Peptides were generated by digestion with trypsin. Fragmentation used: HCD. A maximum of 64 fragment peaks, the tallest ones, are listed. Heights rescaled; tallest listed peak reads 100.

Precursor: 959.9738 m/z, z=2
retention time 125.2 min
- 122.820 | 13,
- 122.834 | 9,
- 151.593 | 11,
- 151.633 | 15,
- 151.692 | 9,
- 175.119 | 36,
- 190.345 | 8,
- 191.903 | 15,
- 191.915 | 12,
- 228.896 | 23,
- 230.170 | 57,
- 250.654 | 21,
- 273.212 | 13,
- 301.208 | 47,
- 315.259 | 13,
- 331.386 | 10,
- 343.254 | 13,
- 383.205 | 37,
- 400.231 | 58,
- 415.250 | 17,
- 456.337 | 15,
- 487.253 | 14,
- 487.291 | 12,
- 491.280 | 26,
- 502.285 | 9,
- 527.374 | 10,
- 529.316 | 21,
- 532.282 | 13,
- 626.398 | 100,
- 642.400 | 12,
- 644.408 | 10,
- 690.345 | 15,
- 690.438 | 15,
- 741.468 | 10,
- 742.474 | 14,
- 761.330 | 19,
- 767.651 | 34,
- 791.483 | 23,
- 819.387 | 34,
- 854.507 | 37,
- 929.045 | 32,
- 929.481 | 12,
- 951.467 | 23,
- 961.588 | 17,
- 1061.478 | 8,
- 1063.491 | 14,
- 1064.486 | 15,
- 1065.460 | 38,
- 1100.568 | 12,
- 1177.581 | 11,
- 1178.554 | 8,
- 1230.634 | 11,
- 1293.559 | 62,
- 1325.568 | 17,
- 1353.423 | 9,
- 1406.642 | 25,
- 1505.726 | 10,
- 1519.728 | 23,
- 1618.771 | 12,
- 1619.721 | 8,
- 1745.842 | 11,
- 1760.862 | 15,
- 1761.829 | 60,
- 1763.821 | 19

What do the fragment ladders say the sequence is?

Precursor: m/z 959.9738; charge: 2+; neutral mass: 1917.933 Da.

y-ion ladder, read starting at the C-terminus, from H2O plus a proton (19.018):
y1 175.119: +156.101 = R
y3 400.231: +225.112 = a gap that fits P + Q (order open)
y5 626.398: +226.167 = possibly L/I + L/I
y7 854.507: +228.109 = a gap that fits D + L/I, or E + V, or M + P (order open)
y9 1100.568: +246.061 = a gap that fits D + M (order open)
The last y ion falls 818.37 short of MH+, which corresponds to a gap (residues unknown)

Reading from the N-terminal end, the b series starts at a proton (1.007):
b1 301.208: +300.201 = A with the terminal +229.16
b2 415.250: +114.042 = N
b3 502.285: +87.035 = S
b5 690.345: +188.060 = a gap that fits G + M, or S + T (order open)
b6 819.387: +129.042 = E
b8 1065.460: +246.073 = a gap that fits D + M (order open)
b9 1178.554: +113.094 = L/I

Between the cleavages of b 1178.554 and y 626.398, by the precursor mass: 115.00 = D

Reading, N- to C-terminus: [TMT6plex]-ANS{188.060}E{246.073}LD{226.167}{225.112}R (unresolved stretches are given as masses). Mass does not tell L from I, so L stands for either.

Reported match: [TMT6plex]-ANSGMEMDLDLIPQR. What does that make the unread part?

188.060 Da is GM, whose residues add up to 188.062.
246.073 Da is MD, whose residues add up to 246.067.
226.167 Da is LI, whose residues add up to 226.168.
225.112 Da is PQ, whose residues add up to 225.111.
Peptide mass: 1917.949 Da (calculated).

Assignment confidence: 90%
Fragment annotation:
| m/z | ion |
|---|---|
| 175.119 | y1 |
| 400.231 | y3 |
| 626.398 | y5 |
| 854.507 | y7 |
| 1100.568 | y9 |
| 1618.771 | y14 |
| 301.208 | b1 |
| 415.250 | b2 |
| 502.285 | b3 |
| 690.345 | b5 |
| 819.387 | b6 |
| 1065.460 | b8 |
| 1178.554 | b9 |
| 1293.559 | b10 |
| 1406.642 | b11 |
| 1519.728 | b12 |
| 383.205 | y3-NH3 |
| 273.212 | a1 |
| 951.467 | precursor-NH3^2 |
| 230.170 | intact tag |